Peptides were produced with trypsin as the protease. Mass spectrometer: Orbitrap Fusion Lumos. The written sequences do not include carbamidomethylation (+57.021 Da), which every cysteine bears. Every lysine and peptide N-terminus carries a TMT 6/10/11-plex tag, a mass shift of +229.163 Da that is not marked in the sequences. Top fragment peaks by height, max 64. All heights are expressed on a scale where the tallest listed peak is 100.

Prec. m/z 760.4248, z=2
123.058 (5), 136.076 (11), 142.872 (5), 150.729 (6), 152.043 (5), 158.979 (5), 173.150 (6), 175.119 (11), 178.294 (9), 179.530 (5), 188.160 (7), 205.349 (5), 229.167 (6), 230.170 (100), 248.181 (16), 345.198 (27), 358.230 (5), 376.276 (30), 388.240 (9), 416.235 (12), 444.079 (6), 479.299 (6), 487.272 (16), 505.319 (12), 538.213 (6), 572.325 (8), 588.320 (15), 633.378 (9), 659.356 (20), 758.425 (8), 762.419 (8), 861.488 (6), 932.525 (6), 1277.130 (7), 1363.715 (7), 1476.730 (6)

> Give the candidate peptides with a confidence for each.
- DAATAVEQEK (very strong)

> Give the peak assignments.
230.170  tag ion
345.198  b1
376.276  y1
388.240  a2
416.235  b2
487.272  b3
505.319  y2
588.320  b4
633.378  y3
659.356  b5
758.425  b6
762.419  y4
861.488  y5
932.525  y6

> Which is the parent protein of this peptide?
BAG family molecular chaperone regulator 2 (Bag2, Q91YN9), residues 44 to 53.

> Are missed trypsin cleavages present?
No, none.